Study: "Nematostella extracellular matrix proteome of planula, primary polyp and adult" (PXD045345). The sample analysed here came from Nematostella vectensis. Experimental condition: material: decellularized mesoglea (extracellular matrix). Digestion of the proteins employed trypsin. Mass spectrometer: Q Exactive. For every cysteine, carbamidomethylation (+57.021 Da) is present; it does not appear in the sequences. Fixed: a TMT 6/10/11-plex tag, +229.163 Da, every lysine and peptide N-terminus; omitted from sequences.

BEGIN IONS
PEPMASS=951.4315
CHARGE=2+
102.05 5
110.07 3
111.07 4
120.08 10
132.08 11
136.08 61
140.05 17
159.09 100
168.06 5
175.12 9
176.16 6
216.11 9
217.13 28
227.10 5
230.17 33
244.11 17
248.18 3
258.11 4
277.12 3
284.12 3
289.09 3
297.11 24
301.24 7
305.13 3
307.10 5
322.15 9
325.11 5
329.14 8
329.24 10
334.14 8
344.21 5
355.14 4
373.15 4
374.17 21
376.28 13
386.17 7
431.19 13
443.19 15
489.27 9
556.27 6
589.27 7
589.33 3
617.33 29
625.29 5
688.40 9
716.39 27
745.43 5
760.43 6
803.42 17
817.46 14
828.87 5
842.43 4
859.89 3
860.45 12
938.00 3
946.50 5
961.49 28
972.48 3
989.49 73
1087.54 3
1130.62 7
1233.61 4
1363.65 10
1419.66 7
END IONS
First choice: VCQVSGEPFEGWYD
Probability: 0.99
Alternative assignments: none in contention
PTMs: only the fixed ones
Calculated monoisotopic mass: 1900.8505 Da
Backbone bonds with an ion: 9 of 13
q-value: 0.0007
Species: Nematostella vectensis
Measured neutral mass: 1900.848 Da
Fragment assignments: {"Imm-E": 102.05, "Imm-F": 120.08, "Imm-Y": 136.08, "Imm-W": 159.09, "internal-GW-CO": 216.11, "internal-EP": 227.10, "whole tag": 230.17, "internal-GW": 244.11, "internal-FE": 277.12, "internal-GEP": 284.12, "internal-CQ": 289.09, "y2": 297.11, "a1": 301.24, "b1": 329.24, "internal-FEG": 334.14, "internal-EGW-H2O": 355.14, "internal-EGW": 373.15, "internal-EPF": 374.17, "internal-GEPF": 431.19, "b2": 489.27, "a3": 589.33, "b3": 617.33, "a4": 688.40, "b4": 716.39, "b5": 803.42, "b6-H2O": 842.43, "b6": 860.45, "a7": 961.49, "b7": 989.49, "b9": 1233.61}